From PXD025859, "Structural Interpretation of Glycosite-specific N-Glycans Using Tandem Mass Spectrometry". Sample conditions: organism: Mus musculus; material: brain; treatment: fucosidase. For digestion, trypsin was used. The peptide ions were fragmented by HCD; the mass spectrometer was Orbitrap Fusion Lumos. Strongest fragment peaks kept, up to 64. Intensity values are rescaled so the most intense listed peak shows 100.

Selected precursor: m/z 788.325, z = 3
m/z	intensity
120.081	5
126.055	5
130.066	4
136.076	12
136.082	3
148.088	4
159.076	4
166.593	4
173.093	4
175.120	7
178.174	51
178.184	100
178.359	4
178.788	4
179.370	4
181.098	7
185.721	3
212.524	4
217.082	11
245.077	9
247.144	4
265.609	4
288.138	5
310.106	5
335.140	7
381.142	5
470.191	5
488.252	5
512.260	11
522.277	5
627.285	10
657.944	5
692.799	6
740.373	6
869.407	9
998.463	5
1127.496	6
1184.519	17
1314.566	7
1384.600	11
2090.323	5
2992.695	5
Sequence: DEM(ox)TDEELAEGEEEIDHAER
Est. probability: 0.99
Alternative assignments: n/a
Modified residues: oxidation on M3
Chemical formula: C93H143N25O45S
Calculated monoisotopic mass: 2361.9391 Da
Explained intensity: 27%
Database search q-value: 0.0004
Residues the ladder does not order: D1-E2, M3-L8, A9-E10, H17-E19
Explained peaks: 175.120 (y1) | 217.082 (a2) | 245.077 (b2) | 512.260 (y4) | 627.285 (y5) | 692.799 (y12^2) | 740.373 (y6) | 869.407 (y7) | 998.463 (y8) | 1127.496 (y9) | 1184.519 (y10) | 1384.600 (y12)